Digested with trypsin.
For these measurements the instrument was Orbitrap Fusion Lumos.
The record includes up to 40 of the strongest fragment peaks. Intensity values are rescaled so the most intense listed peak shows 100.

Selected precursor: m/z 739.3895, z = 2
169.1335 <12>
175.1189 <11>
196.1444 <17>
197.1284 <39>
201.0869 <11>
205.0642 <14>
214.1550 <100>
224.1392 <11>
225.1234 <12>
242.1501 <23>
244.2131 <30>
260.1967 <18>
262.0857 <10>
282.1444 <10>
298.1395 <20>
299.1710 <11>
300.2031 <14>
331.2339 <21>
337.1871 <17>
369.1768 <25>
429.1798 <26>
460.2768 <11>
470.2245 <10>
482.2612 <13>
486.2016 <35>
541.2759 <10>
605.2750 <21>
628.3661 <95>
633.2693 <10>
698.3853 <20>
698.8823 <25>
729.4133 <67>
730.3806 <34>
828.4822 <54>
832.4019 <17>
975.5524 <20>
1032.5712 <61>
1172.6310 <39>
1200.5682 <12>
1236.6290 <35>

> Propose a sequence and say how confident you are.
QIGM(+15.99)GFVTPAEAIK - 0.99

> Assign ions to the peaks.
201.09 -> int AE | 205.06 -> int GM(+15.99) | 214.16 -> a2 | 224.14 -> b2-H2O | 225.12 -> b2-NH3 | 242.15 -> b2 | 260.20 -> y2 | 262.09 -> int GM(+15.99)G | 282.14 -> b3-NH3 | 298.14 -> int PAE | 299.17 -> b3 | 331.23 -> y3 | 369.18 -> int PAEA | 429.18 -> b4-NH3 | 460.28 -> y4 | 482.26 -> int PAEAI | 486.20 -> b5-NH3 | 628.37 -> y6 | 633.27 -> b6-NH3 | 729.41 -> y7 | 730.38 -> parent-H2O++ | 828.48 -> y8 | 832.40 -> b8-H2O | 975.55 -> y9 | 1032.57 -> y10 | 1172.63 -> y12-CH4SO | 1200.57 -> b12-H2O | 1236.63 -> y12

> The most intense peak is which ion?
m/z 214.1550 is due to a2, that is, the first 2 residues (QI), charge 1+, minus CO.